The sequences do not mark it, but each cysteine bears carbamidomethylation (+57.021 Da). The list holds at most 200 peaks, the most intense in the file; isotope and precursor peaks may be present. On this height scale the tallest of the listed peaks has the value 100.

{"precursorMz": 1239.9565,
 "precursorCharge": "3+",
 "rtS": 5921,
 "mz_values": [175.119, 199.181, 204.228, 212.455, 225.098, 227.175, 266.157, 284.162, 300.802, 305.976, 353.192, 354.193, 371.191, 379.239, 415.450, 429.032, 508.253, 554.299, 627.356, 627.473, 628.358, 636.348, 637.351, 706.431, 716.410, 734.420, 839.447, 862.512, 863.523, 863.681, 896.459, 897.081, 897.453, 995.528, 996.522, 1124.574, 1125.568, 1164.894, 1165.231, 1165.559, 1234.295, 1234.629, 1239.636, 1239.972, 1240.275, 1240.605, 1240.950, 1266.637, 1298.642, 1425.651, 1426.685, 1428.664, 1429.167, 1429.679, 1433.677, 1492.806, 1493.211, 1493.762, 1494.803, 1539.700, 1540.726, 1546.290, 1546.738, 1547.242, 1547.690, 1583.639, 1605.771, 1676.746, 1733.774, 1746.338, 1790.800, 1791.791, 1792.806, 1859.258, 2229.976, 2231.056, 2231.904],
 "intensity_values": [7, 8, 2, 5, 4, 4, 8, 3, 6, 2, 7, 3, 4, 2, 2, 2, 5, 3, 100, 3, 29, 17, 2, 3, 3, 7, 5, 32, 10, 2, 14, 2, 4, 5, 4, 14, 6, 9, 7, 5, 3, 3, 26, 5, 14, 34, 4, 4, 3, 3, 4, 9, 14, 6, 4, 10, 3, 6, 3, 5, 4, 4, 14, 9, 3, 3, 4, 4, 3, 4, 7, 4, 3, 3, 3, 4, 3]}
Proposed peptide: ILPSVSHKPFASIDQGHINHNWDEVGPDPNQLR
Estimated confidence: good, 90%
Other possibilities: nothing close
Calculated mass: 3716.8448 Da | Error: +0.8 ppm | Share of listed intensity explained: 61% | Bond coverage: 14 of 32 | Residues the ladder does not order: P3-H7, P9-D14, Q15-I18, W22-D23, P27-D28, P29-L32
Fragment assignments: 627.356 = y5 | 862.512 = b8 | 628.358 = y5 isotope | 636.348 = int. PSVSHK | 1124.574 = y10 | 1429.167 = y25++ isotope | 896.459 = y8 | 863.523 = b8 isotope | 1492.806 = b14 | 1428.664 = y25++ | 199.181 = a2 | 353.192 = int. SHK | 175.119 = y1 | 734.420 = b7 | 1790.800 = y15 | 1125.568 = y10 isotope | 1429.679 = y25++ 2nd isotope | 508.253 = int. PSVSH | 1539.700 = y13 | 995.528 = y9 | 839.447 = y7 | 1746.338 = y31++ | 227.175 = b2 | 1791.791 = y15 isotope | 371.191 = int. PSVS | 1676.746 = y14 | 225.098 = int. SH | 284.162 = int. PSV | 354.193 = int. SHK isotope | 1425.651 = y12 | 716.410 = b7-H2O | 1792.806 = y15 2nd isotope | 1234.295 = precursor-NH3+++ | 1234.629 = precursor-NH3+++ isotope | 637.351 = int. PSVSHK isotope

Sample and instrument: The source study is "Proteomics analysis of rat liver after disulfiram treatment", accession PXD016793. The material is from Rattus norvegicus. Sample details: strain: Sprague-Dawley; material: liver; treatment: none (standard diet alone); dose: 0 mg/kg body weight; medium: standard diet; time: 12 weeks. Proteolysis was carried out with trypsin. Acquisition details: instrument Q Exactive, fragmentation HCD.